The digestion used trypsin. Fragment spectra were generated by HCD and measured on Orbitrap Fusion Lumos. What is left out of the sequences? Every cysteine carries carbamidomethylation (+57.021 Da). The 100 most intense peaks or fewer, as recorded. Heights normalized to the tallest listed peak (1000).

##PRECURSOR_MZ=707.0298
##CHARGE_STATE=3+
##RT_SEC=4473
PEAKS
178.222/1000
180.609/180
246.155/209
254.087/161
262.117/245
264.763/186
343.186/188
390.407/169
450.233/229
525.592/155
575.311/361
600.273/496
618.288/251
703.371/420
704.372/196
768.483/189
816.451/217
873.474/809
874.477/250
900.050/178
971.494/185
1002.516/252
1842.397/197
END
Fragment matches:
246.155: y2+ +AR
575.311: y5+ +ESL
703.371: y6+ +Q
816.451: y7+ +I
873.474: y8+ +G
1002.516: y9+ +E
618.288: b5+
343.186: y6-H2O++
600.273: b5-H2O+
262.117: internal FN
704.372: y6+ isotope
874.477: y8+ isotope
Rank 1: EQFNVPLAAFEGIQESLAR (90%)
Modifications: none
Precursor mass error: -3.3 ppm
Cleavages seen: 7 of 18
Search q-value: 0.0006
Neutral mass: 2118.068 Da
Order not fixed by the main ion series: E1-V5, P6-F10, E15-L17, A18-R19